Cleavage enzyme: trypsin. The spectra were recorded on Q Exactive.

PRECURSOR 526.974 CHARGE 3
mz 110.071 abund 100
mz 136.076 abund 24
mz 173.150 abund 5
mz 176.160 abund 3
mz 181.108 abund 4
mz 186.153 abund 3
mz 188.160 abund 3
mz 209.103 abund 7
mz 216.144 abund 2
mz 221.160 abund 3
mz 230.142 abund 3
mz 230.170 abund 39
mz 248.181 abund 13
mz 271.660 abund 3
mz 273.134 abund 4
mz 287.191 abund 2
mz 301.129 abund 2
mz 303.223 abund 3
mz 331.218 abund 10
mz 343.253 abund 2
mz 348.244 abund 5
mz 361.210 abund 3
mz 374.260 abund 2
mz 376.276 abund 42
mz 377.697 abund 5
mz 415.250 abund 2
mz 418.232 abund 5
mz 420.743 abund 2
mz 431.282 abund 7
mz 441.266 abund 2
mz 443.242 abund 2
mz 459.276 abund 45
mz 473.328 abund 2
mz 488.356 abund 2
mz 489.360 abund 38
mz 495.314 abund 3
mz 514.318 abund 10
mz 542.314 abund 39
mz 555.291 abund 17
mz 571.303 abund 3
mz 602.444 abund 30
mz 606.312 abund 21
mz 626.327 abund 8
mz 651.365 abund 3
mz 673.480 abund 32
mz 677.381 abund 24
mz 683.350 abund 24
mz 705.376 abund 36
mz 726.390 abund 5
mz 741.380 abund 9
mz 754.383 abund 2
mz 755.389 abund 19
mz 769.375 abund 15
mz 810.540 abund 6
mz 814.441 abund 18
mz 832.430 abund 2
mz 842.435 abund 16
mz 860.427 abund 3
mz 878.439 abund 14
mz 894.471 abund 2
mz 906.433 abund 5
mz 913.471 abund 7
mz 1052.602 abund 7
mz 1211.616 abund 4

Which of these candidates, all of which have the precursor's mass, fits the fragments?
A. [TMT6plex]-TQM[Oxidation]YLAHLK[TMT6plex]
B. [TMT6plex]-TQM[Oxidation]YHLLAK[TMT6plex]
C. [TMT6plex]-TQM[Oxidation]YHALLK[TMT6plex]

Answer: C

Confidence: 99%
Peak annotations: 376.28: y1+; 489.36: y2+; 602.44: y3+; 673.48: y4+; 810.54: y5+; 331.22: b1+; 459.28: b2+; 606.31: b3+; 769.38: b4+; 906.43: b5+; 441.27: b2-H2O+; 542.31: b3-CH4SO+; 705.38: b4-CH4SO+; 842.44: b5-CH4SO+; 913.47: b6-CH4SO+; 303.22: a1+; 431.28: a2+; 741.38: a4+; 878.44: a5+; 181.11: int HA-CO; 209.10: int HA; 273.13: int YH-CO; 301.13: int YH; 110.07: Imm-H; 136.08: Imm-Y; 230.17: whole tag